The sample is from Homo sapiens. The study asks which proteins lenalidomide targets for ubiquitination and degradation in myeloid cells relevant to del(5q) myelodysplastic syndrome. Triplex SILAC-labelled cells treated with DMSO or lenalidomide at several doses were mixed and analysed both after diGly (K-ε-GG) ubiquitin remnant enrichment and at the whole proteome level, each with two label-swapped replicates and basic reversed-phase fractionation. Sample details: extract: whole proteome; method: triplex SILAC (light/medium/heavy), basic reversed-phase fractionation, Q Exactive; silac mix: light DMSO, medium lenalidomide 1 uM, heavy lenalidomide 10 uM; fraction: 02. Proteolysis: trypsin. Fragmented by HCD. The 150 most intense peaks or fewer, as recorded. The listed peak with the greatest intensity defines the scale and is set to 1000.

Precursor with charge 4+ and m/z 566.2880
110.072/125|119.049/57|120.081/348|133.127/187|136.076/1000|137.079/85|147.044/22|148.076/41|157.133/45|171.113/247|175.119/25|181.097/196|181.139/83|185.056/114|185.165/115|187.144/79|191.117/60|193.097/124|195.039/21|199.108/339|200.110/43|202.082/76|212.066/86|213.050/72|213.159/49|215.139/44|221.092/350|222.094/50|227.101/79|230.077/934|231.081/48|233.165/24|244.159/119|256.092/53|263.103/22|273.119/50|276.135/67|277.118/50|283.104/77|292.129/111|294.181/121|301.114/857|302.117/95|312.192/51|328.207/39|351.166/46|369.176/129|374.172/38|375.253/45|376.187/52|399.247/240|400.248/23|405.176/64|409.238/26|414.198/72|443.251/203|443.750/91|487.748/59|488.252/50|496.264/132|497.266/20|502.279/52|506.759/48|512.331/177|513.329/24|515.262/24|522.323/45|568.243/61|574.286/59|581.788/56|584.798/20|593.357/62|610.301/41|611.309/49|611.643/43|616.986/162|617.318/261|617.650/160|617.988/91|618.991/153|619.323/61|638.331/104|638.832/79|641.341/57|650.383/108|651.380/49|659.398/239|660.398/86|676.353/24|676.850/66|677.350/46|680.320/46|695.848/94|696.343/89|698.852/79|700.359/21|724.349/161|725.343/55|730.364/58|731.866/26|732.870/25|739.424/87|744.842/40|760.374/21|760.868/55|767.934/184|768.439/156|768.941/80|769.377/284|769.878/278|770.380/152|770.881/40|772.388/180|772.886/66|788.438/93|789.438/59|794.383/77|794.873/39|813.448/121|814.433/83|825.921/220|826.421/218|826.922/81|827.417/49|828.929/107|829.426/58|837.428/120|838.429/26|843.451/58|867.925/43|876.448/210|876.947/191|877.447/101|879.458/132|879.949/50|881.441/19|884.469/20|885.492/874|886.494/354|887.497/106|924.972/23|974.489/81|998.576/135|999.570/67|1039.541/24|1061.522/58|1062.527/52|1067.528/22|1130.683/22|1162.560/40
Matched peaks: y1 +R (175.119), y4 +PHS (496.264), y5 +N (610.301), y6 +N (724.349), y7 +L (837.428), y8 +H (974.489), y8^2+ (487.748), y9 +S (1061.522), y10 +T (1162.560), y10^2+ (581.788), y11^2+ +L (638.331), y12^2+ +D (695.848), y13^2+ +F (769.377), y14^2+ +I (825.921), y15^2+ +T (876.448), y16^2+ +P (924.972), y16^3+ (616.986), b2 +DN (230.077), b3 +A (301.114), b4 +I (414.198), y13-H2O^2+ (760.374), y13-NH3^2+ (760.868), y15-NH3^2+ (867.925), b2-H2O (212.066), b2-NH3 (213.050), b3-H2O (283.104), a2 (202.082), a3 (273.119), IPT-H2O internal (294.181), IPT internal (312.192), IFD internal (376.187), PTIFD internal (574.286), imm H (110.072), imm F (120.081), b2 isotope (231.081), b3 isotope (302.117), y8^2+ isotope (488.252), y4 isotope (497.266), y16^3+ isotope (617.318), y16^3+ 2nd isotope (617.650), y16^3+ 3rd isotope (617.988), y11^2+ isotope (638.832), y12^2+ isotope (696.343), y13^2+ isotope (769.878), y13^2+ 2nd isotope (770.380), y13^2+ 3rd isotope (770.881), y14^2+ isotope (826.421), y14^2+ 2nd isotope (826.922), y14^2+ 3rd isotope (827.417), y7 isotope (838.429), y15^2+ isotope (876.947), y15^2+ 2nd isotope (877.447), y9 isotope (1062.527)
First choice: DNAIPTIFDLTSHLNNPHSR (almost certain)
Mods: none
Chemical formula: C98H152N30O32
Cleavages seen: 16 of 19
From protein: 52 kDa repressor of the inhibitor of the protein kinase (THAP12, O43422)
Taxon: Homo sapiens
Observed mass: 2261.123 Da